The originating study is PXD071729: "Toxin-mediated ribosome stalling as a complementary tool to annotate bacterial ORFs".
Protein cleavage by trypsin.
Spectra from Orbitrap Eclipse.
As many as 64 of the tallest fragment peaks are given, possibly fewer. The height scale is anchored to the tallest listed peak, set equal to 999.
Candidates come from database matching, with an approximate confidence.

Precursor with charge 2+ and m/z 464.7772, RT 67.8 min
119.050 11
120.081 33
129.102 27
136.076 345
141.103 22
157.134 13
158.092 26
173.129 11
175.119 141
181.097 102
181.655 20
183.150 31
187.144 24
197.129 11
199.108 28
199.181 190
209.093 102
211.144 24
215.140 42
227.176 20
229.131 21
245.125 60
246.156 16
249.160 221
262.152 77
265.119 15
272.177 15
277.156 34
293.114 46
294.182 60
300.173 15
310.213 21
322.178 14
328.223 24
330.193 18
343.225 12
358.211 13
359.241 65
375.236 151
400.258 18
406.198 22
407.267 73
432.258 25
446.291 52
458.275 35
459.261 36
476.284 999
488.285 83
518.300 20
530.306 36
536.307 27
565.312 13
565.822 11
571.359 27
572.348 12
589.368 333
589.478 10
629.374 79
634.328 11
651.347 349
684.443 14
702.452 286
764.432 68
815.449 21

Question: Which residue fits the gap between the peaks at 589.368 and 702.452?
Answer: They sit 113.084 apart, and that matches leucine or isoleucine (L/I) (residue mass 113.084).

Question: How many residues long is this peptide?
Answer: It contains 8 residues.

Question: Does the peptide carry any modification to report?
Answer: Modifications to report: none.

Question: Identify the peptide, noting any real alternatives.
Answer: EPLITLSR (prob. 0.99)

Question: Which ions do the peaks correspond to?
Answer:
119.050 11 ?
120.081 33 ?
129.102 27 ?
136.076 345 ?
141.103 22 ?
157.134 13 ?
158.092 26 y1-NH3
173.129 11 ?
175.119 141 y1
181.097 102 ?
181.655 20 ?
183.150 31 int(PL-CO)
187.144 24 int(IT-CO)
197.129 11 int(IT-H2O)
199.108 28 a2
199.181 190 int(LI-CO)
209.093 102 b2-H2O
211.144 24 int(PL)
215.140 42 int(IT)
227.176 20 int(LI)
229.131 21 ?
245.125 60 y2-NH3
246.156 16 ?
249.160 221 ?
262.152 77 y2
265.119 15 ?
272.177 15 ?
277.156 34 ?
293.114 46 ?
294.182 60 ?
300.173 15 ?
310.213 21 int(LIT-H2O)
322.178 14 b3-H2O
328.223 24 int(LIT)
330.193 18 ?
343.225 12 ?
358.211 13 y3-NH3
359.241 65 ?
375.236 151 y3
400.258 18 y7²⁺
406.198 22 ?
407.267 73 ?
432.258 25 ?
446.291 52 ?
458.275 35 y4-H2O
459.261 36 y4-NH3
476.284 999 y4
488.285 83 ?
518.300 20 ?
530.306 36 ?
536.307 27 b5-H2O
565.312 13 ?
565.822 11 ?
571.359 27 y5-H2O
572.348 12 ?
589.368 333 y5
589.478 10 ?
629.374 79 ?
634.328 11 ?
651.347 349 ?
684.443 14 y6-H2O
702.452 286 y6
764.432 68 ?
815.449 21 ?
Another precursor seems to contribute: YLYEIAR, 2+, precursor 464.25. Ions: 246.156 (y2); 277.156 (b2); 359.241 (y3); 488.285 (y4); 651.347 (y5); 764.432 (y6)